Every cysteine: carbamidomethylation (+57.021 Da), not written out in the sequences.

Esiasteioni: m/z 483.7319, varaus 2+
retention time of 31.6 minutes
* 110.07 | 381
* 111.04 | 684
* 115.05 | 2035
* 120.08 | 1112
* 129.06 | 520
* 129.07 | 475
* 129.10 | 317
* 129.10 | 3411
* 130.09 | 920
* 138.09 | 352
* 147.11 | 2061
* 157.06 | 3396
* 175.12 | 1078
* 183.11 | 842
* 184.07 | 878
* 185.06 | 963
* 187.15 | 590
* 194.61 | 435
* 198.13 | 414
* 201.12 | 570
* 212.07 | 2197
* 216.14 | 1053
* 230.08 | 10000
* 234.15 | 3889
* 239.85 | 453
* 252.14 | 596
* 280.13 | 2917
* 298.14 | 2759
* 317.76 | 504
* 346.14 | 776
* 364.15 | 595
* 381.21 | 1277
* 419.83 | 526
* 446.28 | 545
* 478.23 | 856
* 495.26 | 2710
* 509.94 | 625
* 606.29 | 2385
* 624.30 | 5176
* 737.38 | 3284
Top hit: N[Deamidated]NIENFSK - 60%; else NN[Deamidated]IENFSK - 35%
The peaks do not settle the modification site.
Protein: DEP domain-containing protein 1A (DEPDC1, Q5TB30); Residues: 125-132; Protein's organism: Homo sapiens; Neutral mass: 965.449 Da
Fragment annotation under the best match: 147.11 [y1], 234.15 [y2], 381.21 [y3], 495.26 [y4], 624.30 [y5], 737.38 [y6], 230.08 [b2], 129.10 [y1-18], 130.09 [y1-17], 216.14 [y2-18], 478.23 [y4-17], 606.29 [y5-18], 212.07 [b2-18], 120.08 [imm F]

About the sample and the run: Sample from Homo sapiens. The proteins had been digested by trypsin. Spectra were acquired by HCD fragmentation.